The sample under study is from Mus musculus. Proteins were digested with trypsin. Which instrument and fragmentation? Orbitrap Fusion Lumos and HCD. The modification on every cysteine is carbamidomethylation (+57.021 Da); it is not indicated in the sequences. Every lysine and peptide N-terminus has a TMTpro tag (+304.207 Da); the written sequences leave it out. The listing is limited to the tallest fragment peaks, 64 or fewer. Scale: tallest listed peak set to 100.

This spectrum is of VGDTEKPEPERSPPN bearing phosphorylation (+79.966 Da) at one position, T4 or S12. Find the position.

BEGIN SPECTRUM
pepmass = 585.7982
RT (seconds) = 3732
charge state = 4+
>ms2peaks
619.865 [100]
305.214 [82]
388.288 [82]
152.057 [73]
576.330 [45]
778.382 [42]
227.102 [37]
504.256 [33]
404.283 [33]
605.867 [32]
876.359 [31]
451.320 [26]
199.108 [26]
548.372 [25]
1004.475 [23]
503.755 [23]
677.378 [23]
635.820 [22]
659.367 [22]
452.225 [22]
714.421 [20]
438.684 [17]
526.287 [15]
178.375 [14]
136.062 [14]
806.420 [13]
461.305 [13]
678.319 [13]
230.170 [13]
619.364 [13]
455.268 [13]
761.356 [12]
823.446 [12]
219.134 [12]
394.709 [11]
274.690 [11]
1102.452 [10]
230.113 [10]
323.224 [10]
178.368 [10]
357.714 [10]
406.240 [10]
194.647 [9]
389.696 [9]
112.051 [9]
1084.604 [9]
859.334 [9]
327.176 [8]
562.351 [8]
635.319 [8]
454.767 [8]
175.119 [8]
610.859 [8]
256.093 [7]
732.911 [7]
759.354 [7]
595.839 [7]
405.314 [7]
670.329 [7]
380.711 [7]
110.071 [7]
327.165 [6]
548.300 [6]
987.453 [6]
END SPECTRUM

Compatible with b6++ at 619.865, b4 at 677.378 and y7 at 876.359: S12. Not compatible: T4. VGDTEKPEPERS(ph)PPN, with S12 as the site.

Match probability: 0.99
Interpreted peaks:
230.113,y2
327.165,y3
876.359,y7
438.684,y7++
1102.452,y9
404.283,b1
461.305,b2
576.330,b3
677.378,b4
806.420,b5
619.865,b6++
732.911,b8++
778.382,y7-H3PO4
859.334,y7-NH3
389.696,y7-H3PO4++
1004.475,y9-H3PO4
659.367,b4-H2O
610.859,b6-H2O++
305.214,tag ion